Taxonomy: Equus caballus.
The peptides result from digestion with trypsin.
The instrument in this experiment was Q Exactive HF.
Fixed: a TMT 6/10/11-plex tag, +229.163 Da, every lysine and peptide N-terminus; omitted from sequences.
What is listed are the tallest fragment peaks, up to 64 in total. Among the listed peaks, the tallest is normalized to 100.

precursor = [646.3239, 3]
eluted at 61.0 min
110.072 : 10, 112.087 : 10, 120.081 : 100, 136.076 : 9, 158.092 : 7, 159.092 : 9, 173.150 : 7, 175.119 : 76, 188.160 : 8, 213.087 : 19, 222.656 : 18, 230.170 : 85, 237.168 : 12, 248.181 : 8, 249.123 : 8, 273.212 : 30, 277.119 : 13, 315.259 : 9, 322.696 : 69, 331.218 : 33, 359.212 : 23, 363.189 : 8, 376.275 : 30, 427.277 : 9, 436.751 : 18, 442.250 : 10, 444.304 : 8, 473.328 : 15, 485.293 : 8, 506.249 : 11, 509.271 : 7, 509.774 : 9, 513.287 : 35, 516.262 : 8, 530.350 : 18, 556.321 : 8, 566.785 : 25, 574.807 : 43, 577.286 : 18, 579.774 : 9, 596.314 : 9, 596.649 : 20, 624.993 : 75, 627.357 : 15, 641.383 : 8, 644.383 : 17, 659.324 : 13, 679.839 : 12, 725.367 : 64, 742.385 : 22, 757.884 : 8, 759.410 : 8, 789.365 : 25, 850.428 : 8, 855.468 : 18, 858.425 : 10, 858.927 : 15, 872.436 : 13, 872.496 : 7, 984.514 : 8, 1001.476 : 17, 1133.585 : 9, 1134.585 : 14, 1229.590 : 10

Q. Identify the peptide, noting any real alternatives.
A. EM(+15.99)APDFELDAELRR (0.99)

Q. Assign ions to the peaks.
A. {"immonium R-NH3": 112.087, "immonium F": 120.081, "y1-NH3": 158.092, "y1": 175.119, "int. PD": 213.087, "y3^2": 222.656, "intact tag": 230.170, "int. FE-CO": 249.123, "int. FE": 277.119, "y5^2": 322.696, "y2": 331.218, "b1": 359.212, "y3-NH3": 427.277, "y7^2": 436.751, "b2-CH4SO": 442.250, "y3": 444.304, "b2": 506.249, "b3-CH4SO": 513.287, "y4-NH3": 556.321, "y9^2": 574.807, "b3": 577.286, "p-CH4SO^3": 624.993, "y5-NH3": 627.357, "y5": 644.383, "b5-CH4SO": 725.367, "y6-NH3": 742.385, "y6": 759.410, "b5": 789.365, "y7-NH3": 855.468, "b6-CH4SO": 872.436, "y7": 872.496, "y8-NH3": 984.514, "b7-CH4SO": 1001.476, "b9-CH4SO": 1229.590}